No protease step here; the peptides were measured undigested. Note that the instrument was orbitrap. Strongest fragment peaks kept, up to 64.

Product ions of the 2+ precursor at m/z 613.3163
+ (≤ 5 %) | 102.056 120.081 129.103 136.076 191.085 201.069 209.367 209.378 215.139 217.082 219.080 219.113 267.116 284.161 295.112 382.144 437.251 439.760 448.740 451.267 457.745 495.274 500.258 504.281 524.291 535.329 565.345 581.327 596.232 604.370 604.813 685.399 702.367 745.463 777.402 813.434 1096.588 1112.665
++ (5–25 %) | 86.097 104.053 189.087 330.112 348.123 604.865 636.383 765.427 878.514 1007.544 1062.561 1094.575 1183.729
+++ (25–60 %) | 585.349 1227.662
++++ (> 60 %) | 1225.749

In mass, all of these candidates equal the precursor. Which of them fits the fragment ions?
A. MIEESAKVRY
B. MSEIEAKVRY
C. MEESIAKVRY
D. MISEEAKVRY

B, sequence MSEIEAKVRY. Matched b and y ions per candidate: 4 for A, 11 for B, 4 for C and 5 for D.

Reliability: 0.99
Peak annotations:
437.251,y3+
565.345,y4+
636.383,y5+
765.427,y6+
878.514,y7+
439.760,y7++
1007.544,y8+
504.281,y8++
1094.575,y9+
219.080,b2+
348.123,b3+
495.274,y8-H2O++
201.069,b2-H2O+
330.112,b3-H2O+
191.085,a2+
86.097,L/I immonium
102.056,E immonium
104.053,M immonium
136.076,Y immonium